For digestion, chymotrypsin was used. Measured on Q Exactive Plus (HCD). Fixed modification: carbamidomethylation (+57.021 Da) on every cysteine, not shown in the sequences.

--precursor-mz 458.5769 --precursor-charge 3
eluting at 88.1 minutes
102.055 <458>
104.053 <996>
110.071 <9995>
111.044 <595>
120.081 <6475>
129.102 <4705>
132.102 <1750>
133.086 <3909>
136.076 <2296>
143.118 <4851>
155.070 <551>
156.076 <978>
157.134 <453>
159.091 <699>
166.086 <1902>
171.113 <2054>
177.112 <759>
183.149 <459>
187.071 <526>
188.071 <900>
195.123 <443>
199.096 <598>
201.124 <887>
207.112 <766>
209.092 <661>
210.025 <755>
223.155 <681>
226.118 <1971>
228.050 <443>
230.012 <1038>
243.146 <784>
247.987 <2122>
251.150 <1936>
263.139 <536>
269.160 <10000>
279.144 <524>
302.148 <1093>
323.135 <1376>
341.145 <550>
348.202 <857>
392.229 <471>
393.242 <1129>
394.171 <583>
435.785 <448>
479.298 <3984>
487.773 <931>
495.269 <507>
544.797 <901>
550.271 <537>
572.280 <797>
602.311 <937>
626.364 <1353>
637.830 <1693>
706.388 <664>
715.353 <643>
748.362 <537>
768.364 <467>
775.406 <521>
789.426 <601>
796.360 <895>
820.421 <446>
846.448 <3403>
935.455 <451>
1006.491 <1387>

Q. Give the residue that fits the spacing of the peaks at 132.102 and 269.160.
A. Taking the difference yields 137.058, in agreement with histidine (H), residue mass 137.059.

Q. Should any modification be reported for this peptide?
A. Nope.

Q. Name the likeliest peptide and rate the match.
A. {"VADNKGYFPIHL": "very strong"}

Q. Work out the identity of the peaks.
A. y2 (269.16) | imm H (110.07) | imm F (120.08) | a2 (143.12) | y4 (479.30) | y7 (846.45) | imm Y (136.08) | b2 (171.11) | y2-H2O (251.15) | y1 (132.10) | y11 2+ (637.83) | y5 (626.36) | y10 2+ (602.31) | y8 2+ (487.77) | y9 2+ (544.80) | int. PIH (348.20) | int. NK (243.15) | y6 (789.43) | b7 (748.36) | int. AD (187.07) | int. FPIH (495.27)

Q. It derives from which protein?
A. Ankyrin repeat and sterile alpha motif domain-containing protein 1B (ANKS1B, Q7Z6G8), residues 87 to 98.